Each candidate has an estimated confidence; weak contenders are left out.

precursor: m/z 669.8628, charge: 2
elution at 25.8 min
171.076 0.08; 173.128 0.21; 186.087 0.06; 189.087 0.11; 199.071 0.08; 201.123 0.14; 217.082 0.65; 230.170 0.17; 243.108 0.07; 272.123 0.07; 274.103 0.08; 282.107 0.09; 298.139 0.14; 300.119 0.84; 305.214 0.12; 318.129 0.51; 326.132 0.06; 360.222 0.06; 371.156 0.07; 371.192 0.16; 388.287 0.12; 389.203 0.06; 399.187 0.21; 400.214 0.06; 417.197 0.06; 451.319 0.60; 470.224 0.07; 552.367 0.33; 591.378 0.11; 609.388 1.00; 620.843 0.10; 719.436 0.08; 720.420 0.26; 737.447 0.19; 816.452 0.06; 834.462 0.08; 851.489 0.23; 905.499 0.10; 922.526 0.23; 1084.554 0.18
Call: TDTVANQGTK[+304.2071]
Conf.: 0.99
Alternative assignments: none
Theoretical neutral mass: 1337.7111 Da
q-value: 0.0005
From protein: Ribosome-binding protein 1 (Rrbp1, Q99PL5)
Species: Mus musculus
Observed mass: 1337.711 Da
Ion assignments: internal TV-CO (173.128); internal AN (186.087); a2 (189.087); b2-H2O (199.071); internal TV (201.123); b2 (217.082); internal NQ (243.108); b3-H2O (300.119); intact tag (305.214); b3 (318.129); a4 (389.203); b4-H2O (399.187); b4 (417.197); y1 (451.319); b5-H2O (470.224); y2 (552.367); y3-H2O (591.378); y3 (609.388); y4-H2O (719.436); y4-NH3 (720.420); y4 (737.447); y5-NH3 (834.462); y5 (851.489); y6-NH3 (905.499); y6 (922.526)

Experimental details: The sample was prepared from Mus musculus. Recorded for this sample: material: chondrocytes; extract: total protein (unenriched); fraction: 11. Enzyme used for proteolysis: trypsin. The mass spectrometer was Orbitrap Fusion Lumos.